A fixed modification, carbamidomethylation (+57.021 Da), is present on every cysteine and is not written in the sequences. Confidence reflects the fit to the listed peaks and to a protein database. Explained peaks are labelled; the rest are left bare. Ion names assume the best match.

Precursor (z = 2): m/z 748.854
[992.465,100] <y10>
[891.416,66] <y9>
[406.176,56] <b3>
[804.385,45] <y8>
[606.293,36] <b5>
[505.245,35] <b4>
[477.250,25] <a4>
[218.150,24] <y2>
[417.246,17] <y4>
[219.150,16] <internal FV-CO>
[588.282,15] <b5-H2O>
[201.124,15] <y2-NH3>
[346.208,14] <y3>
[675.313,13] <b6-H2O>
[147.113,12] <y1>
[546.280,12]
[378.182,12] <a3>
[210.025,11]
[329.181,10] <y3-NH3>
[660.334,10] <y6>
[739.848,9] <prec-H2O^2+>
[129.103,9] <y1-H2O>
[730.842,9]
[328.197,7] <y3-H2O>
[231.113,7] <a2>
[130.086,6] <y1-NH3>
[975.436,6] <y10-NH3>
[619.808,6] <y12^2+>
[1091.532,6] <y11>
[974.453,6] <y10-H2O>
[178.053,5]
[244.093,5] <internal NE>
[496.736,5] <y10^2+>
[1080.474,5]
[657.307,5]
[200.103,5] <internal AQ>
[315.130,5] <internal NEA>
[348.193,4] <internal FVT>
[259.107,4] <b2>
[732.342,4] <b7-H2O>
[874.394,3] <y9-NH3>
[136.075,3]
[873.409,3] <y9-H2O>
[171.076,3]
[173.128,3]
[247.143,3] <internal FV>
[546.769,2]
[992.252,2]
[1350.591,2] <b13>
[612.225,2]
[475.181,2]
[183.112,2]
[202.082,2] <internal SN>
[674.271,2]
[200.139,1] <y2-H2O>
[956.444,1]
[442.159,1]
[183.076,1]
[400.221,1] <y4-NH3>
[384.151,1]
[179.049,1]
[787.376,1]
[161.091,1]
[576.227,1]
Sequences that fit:
* (pyro)-QFFVTSGSNEAQAK (prob. 99%)
PTMs: cyclisation to pyroglutamate on the N-terminus
Elemental formula: C66H97N17O23
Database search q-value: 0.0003
From protein: Calcium-binding protein 4a (cbpD1, Q54RF4)
Stretches of unproven order: Q1-F2, G7-S8, N9-E10

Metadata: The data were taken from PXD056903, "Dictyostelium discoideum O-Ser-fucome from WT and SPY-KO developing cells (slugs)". Sample species: Dictyostelium discoideum. Sample conditions: strain: AX3; genotype: wild type; treatment: immunoprecipitation with anti-O-Ser-fucose antibody; extract: anti-FOS immunoprecipitate. Proteolytic enzyme: trypsin. MS/MS on Q Exactive Plus, fragmentation by HCD.